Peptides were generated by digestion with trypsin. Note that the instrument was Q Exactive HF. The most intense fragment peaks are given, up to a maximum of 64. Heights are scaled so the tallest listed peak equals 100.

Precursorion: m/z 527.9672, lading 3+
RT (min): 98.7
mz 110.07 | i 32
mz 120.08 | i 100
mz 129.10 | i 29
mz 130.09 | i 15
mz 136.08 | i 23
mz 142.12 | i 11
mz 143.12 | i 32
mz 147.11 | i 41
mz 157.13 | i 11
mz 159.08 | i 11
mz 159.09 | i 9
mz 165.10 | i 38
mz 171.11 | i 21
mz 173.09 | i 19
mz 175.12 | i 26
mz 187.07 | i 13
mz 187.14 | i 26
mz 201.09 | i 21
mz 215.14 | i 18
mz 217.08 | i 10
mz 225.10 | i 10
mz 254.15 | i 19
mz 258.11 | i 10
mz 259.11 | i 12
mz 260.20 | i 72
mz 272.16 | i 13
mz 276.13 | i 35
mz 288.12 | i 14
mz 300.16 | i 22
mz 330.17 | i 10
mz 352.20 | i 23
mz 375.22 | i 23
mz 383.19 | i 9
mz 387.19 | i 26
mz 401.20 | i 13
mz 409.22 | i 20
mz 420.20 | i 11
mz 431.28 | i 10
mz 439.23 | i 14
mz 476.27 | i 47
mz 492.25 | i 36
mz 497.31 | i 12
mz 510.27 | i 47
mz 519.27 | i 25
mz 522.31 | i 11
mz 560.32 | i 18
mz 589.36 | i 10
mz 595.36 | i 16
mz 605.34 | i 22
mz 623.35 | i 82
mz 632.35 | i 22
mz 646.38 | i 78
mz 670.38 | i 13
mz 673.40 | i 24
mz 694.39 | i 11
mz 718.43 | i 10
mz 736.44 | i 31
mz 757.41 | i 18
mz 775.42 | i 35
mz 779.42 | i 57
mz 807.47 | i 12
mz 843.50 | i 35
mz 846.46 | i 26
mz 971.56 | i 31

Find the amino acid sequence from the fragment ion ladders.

The 3+ precursor at m/z 527.9672 corresponds to a neutral mass of 1580.880 Da.

In the y series, reading runs from the C-terminus and begins at water plus a proton (19.018):
y1 147.11: +128.09 = K
y2 260.20: +113.09 = L/I
y3 375.22: +115.02 = D
y4 476.27: +101.05 = T
y5 589.36: +113.09 = L/I
y6 646.38: +57.02 = G
y7 775.42: +129.04 = E
y8 846.46: +71.04 = A
End of the y ladder to MH+: 735.43 = a stretch of undetermined residues

b series | from N-terminus | start H+ (1.007):
b2 215.14: +214.13 = possibly L/I + T (order not shown)
b3 352.20: +137.06 = H
b4 439.23: +87.03 = S
b5 510.27: +71.04 = A
b6 623.35: +113.08 = L/I
b7 736.44: +113.09 = L/I
b8 807.47: +71.03 = A

Result: [gap 214.13]HSALLAEGLTDLK, incomplete where a mass is shown. I and L are not distinguished.

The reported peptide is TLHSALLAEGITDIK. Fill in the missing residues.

214.13 = TL (calculated 214.132)
Peptide mass: 1580.877 Da (calculated).

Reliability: 0.99
Ion assignments:
147.11 → y1
260.20 → y2
375.22 → y3
476.27 → y4
589.36 → y5
646.38 → y6
775.42 → y7
846.46 → y8
215.14 → b2
352.20 → b3
439.23 → b4
510.27 → b5
623.35 → b6
736.44 → b7
807.47 → b8
129.10 → y1-H2O
130.09 → y1-NH3
757.41 → y7-H2O
492.25 → b5-H2O
605.34 → b6-H2O
718.43 → b7-H2O
187.14 → a2
595.36 → a6
143.12 → int GI-CO
159.08 → int SA
171.11 → int GI
173.09 → int AE-CO
187.07 → int EG
201.09 → int AE
217.08 → int TD
225.10 → int HS
254.15 → int SAL-H2O
258.11 → int AEG
272.16 → int SAL
300.16 → int EGI
330.17 → int ITD
387.19 → int GITD
401.20 → int EGIT
409.22 → int LHSA
110.07 → imm H